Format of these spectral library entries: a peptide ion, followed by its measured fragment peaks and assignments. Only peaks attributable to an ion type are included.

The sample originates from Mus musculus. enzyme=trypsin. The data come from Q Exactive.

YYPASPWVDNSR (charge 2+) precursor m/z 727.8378
[
(136.076 46) immonium Y
(141.102 11) int. PA-CO
(169.097 26) int. PA
(175.119 5) y1
(256.129 29) int. PAS
(299.138 47) a2
(327.132 5) b2
(376.193 26) y3
(437.214 10) y7++
(471.724 7) y8-H2O++
(491.220 17) y4
(564.775 9) y10++
(590.289 20) y5
(776.367 18) y6
(873.420 100) y7
(960.452 56) y8
(1031.495 21) y9
(1128.539 71) y10
]
Probability: 99%

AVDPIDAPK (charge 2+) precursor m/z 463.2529
[
(130.087 4) y1-NH3
(141.102 3) int. AP-CO
(143.118 89) a2
(147.113 6) y1
(169.097 3) int. AP
(171.113 28) b2
(183.150 13) int. PI-CO
(185.092 7) int. DP-CO
(211.144 4) int. PI
(213.087 4) int. DP
(215.103 8) int. VD
(226.155 9) y2-H2O
(244.166 39) y2
(286.140 9) b3
(315.203 22) y3
(320.688 15) y6++
(326.172 26) int. DPI
(378.202 2) y7++
(397.209 21) int. PIDA
(412.221 3) y4-H2O
(413.204 1) y4-NH3
(430.231 23) y4
(441.199 15) int. DPID
(494.262 2) int. PIDAP
(543.315 14) y5
(622.357 4) y6-H2O
(640.368 100) y6
(737.383 4) y7-H2O
(755.395 55) y7
]
Probability: 99%

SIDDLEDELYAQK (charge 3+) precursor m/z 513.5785
[
(130.087 12) y1-NH3
(136.076 30) immonium Y
(147.113 13) y1
(173.129 92) a2
(200.103 6) int. AQ
(201.124 36) b2
(203.066 7) int. DD-CO
(215.140 6) int. LE-CO
(217.082 6) int. ED-CO
(231.062 10) int. DD
(243.134 8) int. LE
(245.077 26) int. ED
(257.161 14) y2-H2O
(258.145 43) y2-NH3
(275.171 14) y2
(298.140 7) b3-H2O
(344.144 14) int. IDD
(346.209 50) y3
(358.161 22) int. DLE
(363.165 9) int. YAQ
(413.167 25) b4-H2O
(431.177 40) b4
(473.189 8) int. DDLE
(509.272 100) y4
(526.253 9) b5-H2O
(622.354 44) y5
(751.398 10) y6
(866.429 26) y7
]
Probability: 99%

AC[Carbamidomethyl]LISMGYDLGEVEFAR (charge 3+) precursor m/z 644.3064
[
(136.076 16) immonium Y
(175.118 7) y1
(183.113 8) int. IS-H2O
(191.084 7) int. SM-CO
(199.180 9) int. LI-CO
(201.123 13) int. IS
(219.079 6) int. SM
(227.175 14) int. LI
(232.075 29) b2
(345.159 33) b3
(393.224 31) y3
(522.267 35) y4
(621.335 38) y5
(750.375 33) y6
(807.398 100) y7
(1035.510 10) y9
]
Probability: 99%

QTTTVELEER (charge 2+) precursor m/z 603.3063
[
(175.120 39) y1
(304.162 34) y2
(546.291 27) y4
(675.335 100) y5
(774.402 43) y6
(875.451 40) y7
(976.498 40) y8
(977.504 41) y8 iso1
]
Probability: 99%